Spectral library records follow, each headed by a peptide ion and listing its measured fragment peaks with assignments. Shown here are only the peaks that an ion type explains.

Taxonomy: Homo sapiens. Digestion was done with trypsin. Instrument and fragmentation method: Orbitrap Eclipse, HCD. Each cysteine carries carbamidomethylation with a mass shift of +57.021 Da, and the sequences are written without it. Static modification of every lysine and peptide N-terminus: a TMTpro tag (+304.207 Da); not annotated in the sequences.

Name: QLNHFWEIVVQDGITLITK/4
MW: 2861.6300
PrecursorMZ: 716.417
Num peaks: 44
110.07 77 Imm-H
120.08 46 Imm-F
187.14 120 int(IT-CO)
197.13 38 int(IT-H2O)
199.18 41 int(LI-CO)
215.14 100 int(IT)
227.17 31 int(LI)
228.13 35 int(LN)
244.09 56 int(QD)
254.15 45 int(GIT-H2O)
272.16 28 int(GIT)
301.11 45 int(QDG)
305.21 50 cleaved tag
316.13 44 int(WE)
334.15 24 int(FW)
343.16 46 int(VQD)
399.23 234 b4++
429.21 37 int(WEI)
433.27 59 b1
451.32 328 y1
463.20 25 int(FWE)
472.77 275 b5++
546.36 43 b2
552.37 760 y2
565.81 159 b6++
621.82 60 b7-NH3++
630.33 999 b7++
660.40 186 b3
665.45 309 y3
686.87 581 b8++
736.40 300 b9++
736.91 385 b9++ isotope
778.54 62 y4
785.94 67 b10++
786.44 82 b10++ isotope
797.46 150 b4
879.58 59 y5
935.99 26 b13++
936.49 34 b13++ isotope
944.53 111 b5
1259.65 45 b7
1372.73 24 b8
1373.73 35 b8 isotope
1471.80 28 b9
ID confidence: 0.99

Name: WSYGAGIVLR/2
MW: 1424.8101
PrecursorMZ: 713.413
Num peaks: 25
136.08 74 Imm-Y
158.09 186 y1-NH3
159.09 140 Imm-W
175.12 999 y1
271.18 316 y2-NH3
288.20 126 y2
299.17 104 int(GAGI)
305.21 205 cleaved tag
308.12 79 int(SYG)
370.24 162 y3-NH3
387.27 100 y3
463.30 264 a1
491.29 291 b1
557.38 85 y5
578.33 131 b2
628.41 117 y6
685.44 251 y7
741.39 115 b3
798.41 208 b4
848.50 258 y8
869.45 211 b5
926.47 938 b6
935.53 649 y9
1011.56 125 a7
1039.55 300 b7
ID confidence: 0.99

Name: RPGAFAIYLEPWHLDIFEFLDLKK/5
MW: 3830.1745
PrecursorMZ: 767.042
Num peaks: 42
110.07 812 Imm-H
120.08 194 Imm-F
136.08 118 Imm-Y
159.09 96 Imm-W
223.15 62 int(HL-CO)
229.12 60 int(LD)
251.15 91 int(HL)
256.14 155 int(PW-CO)
277.12 68 int(FE)
284.14 77 int(PW)
305.21 127 cleaved tag
366.18 188 int(HLD)
421.20 65 int(PWH)
451.32 370 y1
452.77 99 b6++
498.86 101 y3++
499.36 114 y3++ isotope
505.23 65 int(DIFE)
509.31 219 b7++
590.84 555 b8++
612.91 60 y5++
615.00 77 b13+++
647.39 463 b9++
649.31 115 int(PWHLD)
686.45 84 y6++
691.04 215 b15+++
691.37 469 b15+++ isotope
711.91 999 b10++
760.43 248 b11++
760.93 309 b11++ isotope
853.47 89 b12++
853.97 170 b12++ isotope
881.04 88 y9++
883.62 69 y2
904.53 59 b6
938.56 74 y10++
1017.62 119 b7
1180.68 107 b8
1265.77 67 a9
1293.77 66 b9
1394.81 74 a10
1422.80 234 b10
ID confidence: 0.99